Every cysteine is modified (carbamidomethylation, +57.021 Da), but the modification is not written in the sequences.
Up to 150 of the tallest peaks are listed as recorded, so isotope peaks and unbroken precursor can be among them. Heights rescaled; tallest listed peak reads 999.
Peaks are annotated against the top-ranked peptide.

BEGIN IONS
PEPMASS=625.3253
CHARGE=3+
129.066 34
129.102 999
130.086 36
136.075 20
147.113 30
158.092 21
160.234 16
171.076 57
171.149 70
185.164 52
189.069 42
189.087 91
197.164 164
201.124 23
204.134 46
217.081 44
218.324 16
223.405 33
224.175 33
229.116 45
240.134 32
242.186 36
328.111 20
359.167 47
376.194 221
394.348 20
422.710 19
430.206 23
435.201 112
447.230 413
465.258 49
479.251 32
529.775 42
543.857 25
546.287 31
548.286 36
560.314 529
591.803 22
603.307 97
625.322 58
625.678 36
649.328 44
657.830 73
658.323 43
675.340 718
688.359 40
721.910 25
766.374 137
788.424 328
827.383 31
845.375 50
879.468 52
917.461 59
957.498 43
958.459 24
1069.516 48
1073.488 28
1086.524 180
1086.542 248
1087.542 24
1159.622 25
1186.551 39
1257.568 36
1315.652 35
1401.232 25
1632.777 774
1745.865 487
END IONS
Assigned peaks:
y1-NH3 158.09
int(IS) 201.12
b2-H2O 224.18
int(ID) 229.12
b2 242.19
y3-NH3 359.17
y3 376.19
b7 2+ 422.71
y4-NH3 430.21
y4 447.23
b8 2+ 479.25
y5 560.31
b10-NH3 2+ 591.80
precursor 3+ 625.32
b11 2+ 657.83
y6 675.34
y7 788.42
b7-NH3 827.38
y8 917.46
b8 957.50
b9-NH3 1069.52
b9 1086.54
b9 isotope 1087.54
y14 1632.78
y15 1745.87
Suggested sequence: KISDRDELEIDLASNR - 99%
Error: -0.0 ppm
Explained intensity: 59%
Cleavages seen: 9 of 15
Protein: 3-isopropylmalate dehydratase small subunit (leuD2, A0A060HL52)
Position in protein: 117-132
Organism: Nitrososphaera viennensis
Measured neutral mass: 1872.954 Da
Order not fixed by the main ion series: S3-E7, S14-R16

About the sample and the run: The sample originates from Nitrososphaera viennensis EN76. Conditions of this sample: strain: EN76; material: cells; treatment: copper limitation (TETA chelator); time: 13 days; extract: TRIzol protein extract. Digestion: trypsin. Analysis was carried out on Q Exactive Plus. Fragments with a clear isotope pattern were recalculated as singly charged ions.